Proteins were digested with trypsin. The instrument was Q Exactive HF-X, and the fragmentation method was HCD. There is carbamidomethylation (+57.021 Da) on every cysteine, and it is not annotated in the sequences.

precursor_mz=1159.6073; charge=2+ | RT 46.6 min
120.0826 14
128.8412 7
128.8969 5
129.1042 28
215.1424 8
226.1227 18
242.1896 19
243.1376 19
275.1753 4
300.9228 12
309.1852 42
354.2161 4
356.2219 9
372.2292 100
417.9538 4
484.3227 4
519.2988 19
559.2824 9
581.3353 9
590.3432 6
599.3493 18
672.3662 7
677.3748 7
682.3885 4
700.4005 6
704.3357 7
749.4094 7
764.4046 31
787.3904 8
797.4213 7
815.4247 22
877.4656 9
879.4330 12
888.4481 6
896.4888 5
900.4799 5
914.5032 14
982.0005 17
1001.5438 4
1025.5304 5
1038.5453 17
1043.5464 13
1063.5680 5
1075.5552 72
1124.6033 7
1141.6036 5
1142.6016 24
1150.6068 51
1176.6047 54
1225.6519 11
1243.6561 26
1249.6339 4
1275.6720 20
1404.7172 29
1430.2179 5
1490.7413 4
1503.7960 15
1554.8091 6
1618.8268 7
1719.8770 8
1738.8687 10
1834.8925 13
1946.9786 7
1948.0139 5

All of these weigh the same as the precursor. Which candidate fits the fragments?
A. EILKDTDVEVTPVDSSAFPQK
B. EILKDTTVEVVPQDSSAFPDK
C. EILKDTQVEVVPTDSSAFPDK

EILKDTDVEVTPVDSSAFPQK, listed as A. Match counts for b and y ions: 26 for A, 9 for B and 10 for C.

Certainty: 99%
Peak assignments:
120.0826,immonium F
129.1042,y1-H2O
215.1424,a2
226.1227,internal-PQ
242.1896,internal-LK
243.1376,b2
275.1753,y2
354.2161,y3-H2O
356.2219,b3
372.2292,y3
484.3227,b4
519.2988,y4
581.3353,b5-H2O
590.3432,y5
599.3493,b5
677.3748,y6
682.3885,b6-H2O
700.4005,b6
764.4046,y7
797.4213,b7-H2O
815.4247,b7
879.4330,y8
896.4888,b8-H2O
914.5032,b8
982.0005,y18^2
1025.5304,b9-H2O
1038.5453,y19^2
1043.5464,b9
1075.5552,y10
1124.6033,b10-H2O
1142.6016,b10
1150.6068,parent-H2O^2
1176.6047,y11
1225.6519,b11-H2O
1243.6561,b11
1275.6720,y12
1404.7172,y13
1503.7960,y14
1554.8091,b14
1618.8268,y15
1719.8770,y16
1834.8925,y17
1946.9786,b18